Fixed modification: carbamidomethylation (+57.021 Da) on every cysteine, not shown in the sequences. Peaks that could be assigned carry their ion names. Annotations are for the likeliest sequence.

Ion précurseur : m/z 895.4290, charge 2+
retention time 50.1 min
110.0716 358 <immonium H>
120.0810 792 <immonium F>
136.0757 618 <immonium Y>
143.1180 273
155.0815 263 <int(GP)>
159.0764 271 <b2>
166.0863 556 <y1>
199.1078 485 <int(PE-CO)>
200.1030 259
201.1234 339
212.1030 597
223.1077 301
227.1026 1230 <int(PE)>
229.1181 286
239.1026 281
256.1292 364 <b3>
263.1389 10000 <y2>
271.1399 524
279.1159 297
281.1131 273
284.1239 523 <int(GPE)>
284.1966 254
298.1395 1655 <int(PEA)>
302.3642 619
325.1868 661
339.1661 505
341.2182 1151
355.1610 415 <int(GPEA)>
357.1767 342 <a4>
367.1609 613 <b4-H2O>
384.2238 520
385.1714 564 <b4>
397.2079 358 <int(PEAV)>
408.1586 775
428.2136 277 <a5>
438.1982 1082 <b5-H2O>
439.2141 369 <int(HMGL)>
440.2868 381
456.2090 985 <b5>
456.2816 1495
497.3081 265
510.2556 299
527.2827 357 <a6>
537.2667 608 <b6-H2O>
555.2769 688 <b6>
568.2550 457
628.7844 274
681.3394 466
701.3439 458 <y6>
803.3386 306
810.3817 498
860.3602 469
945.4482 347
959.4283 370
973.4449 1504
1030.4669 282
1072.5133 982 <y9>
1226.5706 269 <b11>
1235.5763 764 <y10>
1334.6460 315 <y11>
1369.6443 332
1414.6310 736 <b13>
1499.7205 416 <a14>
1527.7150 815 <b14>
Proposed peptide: TGPEAVYELEHMGLPF
Estimated confidence: 99%
Modified residues: none
Molecular formula: C82H120N18O25S
Matched intensity: 65%
Bonds covered: 11 of 15
Measured neutral mass: 1788.843 Da
Specificity: one end was not made by the enzyme

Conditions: Source organism: Legionella pneumophila. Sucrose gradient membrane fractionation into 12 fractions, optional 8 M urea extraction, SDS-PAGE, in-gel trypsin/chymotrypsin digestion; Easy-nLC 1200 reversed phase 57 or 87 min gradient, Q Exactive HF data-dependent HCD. Digest: trypsin. Fragmentation mode: HCD.